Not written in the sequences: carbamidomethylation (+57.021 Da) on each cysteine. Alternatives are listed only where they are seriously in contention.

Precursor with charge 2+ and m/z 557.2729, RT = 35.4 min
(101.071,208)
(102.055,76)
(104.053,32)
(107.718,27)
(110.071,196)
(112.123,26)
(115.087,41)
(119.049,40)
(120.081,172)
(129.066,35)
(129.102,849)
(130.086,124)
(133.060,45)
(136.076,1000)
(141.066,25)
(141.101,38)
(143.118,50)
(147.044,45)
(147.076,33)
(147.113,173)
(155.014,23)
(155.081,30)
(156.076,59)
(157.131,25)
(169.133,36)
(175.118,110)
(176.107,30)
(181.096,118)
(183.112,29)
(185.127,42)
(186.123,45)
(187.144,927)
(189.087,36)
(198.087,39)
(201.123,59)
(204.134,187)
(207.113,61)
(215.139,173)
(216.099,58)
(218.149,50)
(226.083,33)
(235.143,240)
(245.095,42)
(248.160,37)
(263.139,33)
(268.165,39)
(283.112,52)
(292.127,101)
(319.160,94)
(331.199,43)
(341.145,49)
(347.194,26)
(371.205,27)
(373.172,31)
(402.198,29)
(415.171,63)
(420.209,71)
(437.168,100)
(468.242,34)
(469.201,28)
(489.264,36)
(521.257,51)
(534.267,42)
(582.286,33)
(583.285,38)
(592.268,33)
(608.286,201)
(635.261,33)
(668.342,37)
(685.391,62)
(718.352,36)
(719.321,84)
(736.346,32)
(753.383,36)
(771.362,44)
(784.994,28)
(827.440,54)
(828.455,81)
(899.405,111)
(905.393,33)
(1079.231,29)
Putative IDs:
1. TLYQSTTDGK	99%
Mods: none
Calculated mass: 1112.5350 Da
Intensity explained: 60%
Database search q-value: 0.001
Termini: one end was not made by the enzyme
Stretches of unproven order: T1-L2
Annotated peaks: 136.076 = immonium Y; 187.144 = a2; 129.102 = y1-H2O; 101.071 = immonium Q; 608.286 = y6; 204.134 = y2; 215.139 = b2; 147.113 = y1; 130.086 = y1-NH3; 899.405 = y8; 292.127 = int(YQ); 319.160 = y3; 719.321 = y7-NH3; 420.209 = y4; 216.099 = int(QS); 521.257 = y5; 186.123 = y2-H2O; 198.087 = int(QS-H2O); 189.087 = int(ST); 736.346 = y7; 402.198 = y4-H2O

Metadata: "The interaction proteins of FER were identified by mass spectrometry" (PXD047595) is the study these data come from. The sample was sourced from Arabidopsis thaliana. The sample: genotype: FER-GFP transgenic; treatment: FER-GFP pull-down. The digestion used trypsin. Acquisition: HCD on Q Exactive Plus.